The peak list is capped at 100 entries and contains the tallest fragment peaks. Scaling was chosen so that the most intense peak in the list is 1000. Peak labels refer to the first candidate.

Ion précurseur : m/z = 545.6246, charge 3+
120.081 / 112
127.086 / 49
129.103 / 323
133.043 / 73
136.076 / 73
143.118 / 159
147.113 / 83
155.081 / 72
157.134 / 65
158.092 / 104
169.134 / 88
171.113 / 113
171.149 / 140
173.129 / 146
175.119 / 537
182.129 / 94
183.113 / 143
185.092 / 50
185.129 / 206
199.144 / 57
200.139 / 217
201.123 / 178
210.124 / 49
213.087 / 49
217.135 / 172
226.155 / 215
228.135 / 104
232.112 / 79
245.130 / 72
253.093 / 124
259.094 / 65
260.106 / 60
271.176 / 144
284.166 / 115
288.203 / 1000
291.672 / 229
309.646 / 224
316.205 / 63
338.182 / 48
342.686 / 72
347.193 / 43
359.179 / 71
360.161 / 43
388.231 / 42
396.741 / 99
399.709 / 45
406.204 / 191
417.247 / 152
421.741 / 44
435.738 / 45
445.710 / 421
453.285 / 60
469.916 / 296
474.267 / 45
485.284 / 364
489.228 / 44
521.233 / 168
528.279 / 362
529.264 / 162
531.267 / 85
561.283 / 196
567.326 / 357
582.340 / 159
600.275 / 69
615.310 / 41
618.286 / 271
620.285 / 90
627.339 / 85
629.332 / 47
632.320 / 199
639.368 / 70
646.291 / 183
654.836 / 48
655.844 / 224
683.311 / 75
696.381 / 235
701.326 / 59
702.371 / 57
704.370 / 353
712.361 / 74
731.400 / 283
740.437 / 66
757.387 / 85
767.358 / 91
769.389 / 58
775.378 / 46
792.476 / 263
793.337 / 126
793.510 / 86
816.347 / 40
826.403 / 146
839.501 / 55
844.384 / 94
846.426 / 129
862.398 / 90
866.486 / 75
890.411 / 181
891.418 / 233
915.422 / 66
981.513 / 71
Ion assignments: a3 (200.139); b3-H2O (210.124); b3 (228.135); y6 2+ (291.672); y4 (388.231); y16 3+ (469.916); y5 (485.284); y6 (582.340); b15-H2O 2+ (615.310); y14 2+ (627.339); y7 (639.368); y15 2+ (655.844); y8 (696.381); y16 2+ (704.370); b9 (769.389); b10 (826.403); y10 (866.486); y11 (981.513)
Peptide candidates:
#1 GGLPGGSKDGLGGPPGGRV [0.99]
Formula: C69H115N23O23 | Calculated monoisotopic mass: 1633.8536 Da | Precursor mass error: -1.0 ppm | Organism: Frankia alni | Measured neutral mass: 1633.852 Da | Residues the ladder does not order: G1-L3, G6-K8, G16-V19
Another precursor seems to contribute: DIERDKIFSADEAK [z=3] - y1 (147.113); y3 (347.193); y6 (620.285); b6 (757.387); y7 (767.358)

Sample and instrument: The origin of the sample is Frankia alni ACN14a. Experimental condition: strain: ACN14a. The peptides result from digestion with trypsin. Data were collected on Q Exactive.